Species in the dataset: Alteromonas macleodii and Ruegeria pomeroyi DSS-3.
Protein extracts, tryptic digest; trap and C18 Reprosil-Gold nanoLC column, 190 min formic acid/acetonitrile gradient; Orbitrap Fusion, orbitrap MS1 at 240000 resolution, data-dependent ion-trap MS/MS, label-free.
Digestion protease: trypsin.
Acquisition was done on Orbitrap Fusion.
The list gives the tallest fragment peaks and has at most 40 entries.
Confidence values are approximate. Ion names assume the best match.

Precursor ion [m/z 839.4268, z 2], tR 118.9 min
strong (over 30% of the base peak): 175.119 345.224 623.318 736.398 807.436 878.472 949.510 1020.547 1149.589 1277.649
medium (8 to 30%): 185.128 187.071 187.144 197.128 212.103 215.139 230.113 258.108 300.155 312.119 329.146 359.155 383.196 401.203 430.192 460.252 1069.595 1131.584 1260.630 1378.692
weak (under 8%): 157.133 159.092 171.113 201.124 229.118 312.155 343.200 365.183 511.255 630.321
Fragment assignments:
ion	m/z
y_1	175.12
y_3	345.22
y_4	460.25
y_5	623.32
y_6	736.40
y_7	807.44
y_8	878.47
y_9	949.51
y_10	1020.55
y_11	1149.59
y_12	1277.65
y_13	1378.69
b_2	187.07
b_3	300.16
b_4	401.20
y_11-H2O	1131.58
y_12-NH3	1260.63
y_12-H2O²⁺	630.32
b_4-H2O	383.20
b_5-H2O	511.26
AL-CO internal	157.13
GL internal	171.11
AL internal	185.13
LT-CO internal	187.14
LT-H2O internal	197.13
DL-CO internal	201.12
TQ-H2O internal	212.10
LT internal	215.14
DL internal	229.12
TQ internal	230.11
QE internal	258.11
QEA internal	329.15
LTQ internal	343.20
TQE internal	359.16
TQEA internal	430.19
Proposed sequence: ADLTQEAAAALYDGLR, firm, 99%
Modified residues: none | Calculated mass: 1676.8370 Da | Explained intensity: 96% | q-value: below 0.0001 | Protein match: Manganese ABC transporter, permease protein (sitC, Q5LN48) | Location: 360-375 | Organism: Ruegeria pomeroyi | Measured neutral mass: 1676.839 Da | Order taken from the database: A1-D2, G14-L15